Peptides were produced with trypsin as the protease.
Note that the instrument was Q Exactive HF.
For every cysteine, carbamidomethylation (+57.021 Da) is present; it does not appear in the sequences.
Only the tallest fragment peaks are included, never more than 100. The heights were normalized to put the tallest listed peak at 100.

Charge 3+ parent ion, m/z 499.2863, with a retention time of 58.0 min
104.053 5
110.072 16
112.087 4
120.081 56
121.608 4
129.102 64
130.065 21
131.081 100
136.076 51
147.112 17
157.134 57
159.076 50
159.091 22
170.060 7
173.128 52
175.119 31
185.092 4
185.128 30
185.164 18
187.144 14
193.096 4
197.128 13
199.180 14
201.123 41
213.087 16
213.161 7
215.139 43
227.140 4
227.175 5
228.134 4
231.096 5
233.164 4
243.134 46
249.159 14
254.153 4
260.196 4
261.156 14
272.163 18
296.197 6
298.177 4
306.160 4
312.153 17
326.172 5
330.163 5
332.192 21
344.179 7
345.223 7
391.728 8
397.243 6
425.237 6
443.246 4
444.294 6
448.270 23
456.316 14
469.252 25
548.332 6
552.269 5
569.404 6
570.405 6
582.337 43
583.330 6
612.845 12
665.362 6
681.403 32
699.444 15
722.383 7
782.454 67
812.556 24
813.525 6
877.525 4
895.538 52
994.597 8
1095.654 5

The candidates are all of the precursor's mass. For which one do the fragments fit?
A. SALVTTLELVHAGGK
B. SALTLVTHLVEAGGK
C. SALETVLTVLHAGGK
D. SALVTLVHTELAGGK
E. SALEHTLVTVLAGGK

Answer: C
Number of matched b and y ions: 9 for A, 7 for B, 17 for C, 7 for D and 9 for E.

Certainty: 99%
Peaks accounted for: {"Imm-H": 110.072, "y1-H2O": 129.102, "y3++": 131.081, "y1": 147.112, "b2": 159.076, "b3-H2O": 254.153, "y3": 261.156, "b3": 272.163, "int(ETV-H2O)": 312.153, "int(LET-H2O)": 326.172, "int(ETV)": 330.163, "y4": 332.192, "int(LET)": 344.179, "y8++": 391.728, "int(LETV)": 443.246, "y9++": 448.270, "y5": 469.252, "y11++": 548.332, "y6": 582.337, "y12++": 612.845, "y7": 681.403, "y8": 782.454, "y9-H2O": 877.525, "y9": 895.538, "y10": 994.597, "y11": 1095.654}